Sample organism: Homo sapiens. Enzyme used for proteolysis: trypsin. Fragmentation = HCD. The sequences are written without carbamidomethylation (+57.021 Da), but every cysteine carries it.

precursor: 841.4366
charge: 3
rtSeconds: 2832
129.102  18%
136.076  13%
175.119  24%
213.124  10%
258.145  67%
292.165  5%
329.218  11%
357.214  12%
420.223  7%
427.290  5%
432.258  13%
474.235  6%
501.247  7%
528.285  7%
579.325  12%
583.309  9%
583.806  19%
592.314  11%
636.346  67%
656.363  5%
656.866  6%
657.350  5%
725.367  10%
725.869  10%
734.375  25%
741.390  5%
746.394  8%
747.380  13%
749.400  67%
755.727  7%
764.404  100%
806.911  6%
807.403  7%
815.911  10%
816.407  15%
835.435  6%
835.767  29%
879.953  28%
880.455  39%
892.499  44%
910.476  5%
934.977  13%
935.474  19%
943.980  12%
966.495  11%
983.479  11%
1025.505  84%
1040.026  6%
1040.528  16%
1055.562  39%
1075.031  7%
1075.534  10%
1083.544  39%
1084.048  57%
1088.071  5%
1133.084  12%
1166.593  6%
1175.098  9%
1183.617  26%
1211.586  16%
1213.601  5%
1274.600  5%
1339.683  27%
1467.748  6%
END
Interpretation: SGLVSFYRDWKQYKQGFGSIR
Confidence in the match: very strong, 99%
Alternatives: none close
Modifications: none | Molecular formula: C117H172N32O31 | Calculated monoisotopic mass: 2521.2866 Da | Mass error: +0.5 ppm | Taxon: Homo sapiens
Peak identities: Imm-Y = 136.076, y1 = 175.119, b3 = 258.145, int(YK) = 292.165, a4 = 329.218, b4 = 357.214, int(KQY) = 420.223, y4 = 432.258, y9^2+ = 528.285, y5 = 579.325, y10-H2O^2+ = 583.309, y10-NH3^2+ = 583.806, y10^2+ = 592.314, y6 = 636.346, y11^2+ = 656.363, y11^2+ isotope = 656.866, b12-H2O^2+ = 725.367, b12-H2O^2+ isotope = 725.869, b12^2+ = 734.375, y7-H2O = 746.394, y7-NH3 = 747.380, y12^2+ = 749.400, y18^3+ = 755.727, y7 = 764.404, y13^2+ = 806.911, b13^2+ = 815.911, b13^2+ isotope = 816.407, p-H2O^3+ = 835.435, p-NH3^3+ = 835.767, b14^2+ = 879.953, b14^2+ isotope = 880.455, y8 = 892.499, b8 = 910.476, b15-H2O^2+ = 934.977, b15-NH3^2+ = 935.474, b15^2+ = 943.980, y15^2+ = 966.495, b9 = 1025.505, y16^2+ = 1040.026, y16^2+ isotope = 1040.528, y9 = 1055.562, y17-NH3^2+ = 1075.031, y17-NH3^2+ isotope = 1075.534, y17^2+ = 1083.544, y17^2+ isotope = 1084.048, y18^2+ = 1133.084, y10-NH3 = 1166.593, y10 = 1183.617, b10 = 1211.586, b11 = 1339.683, b12 = 1467.748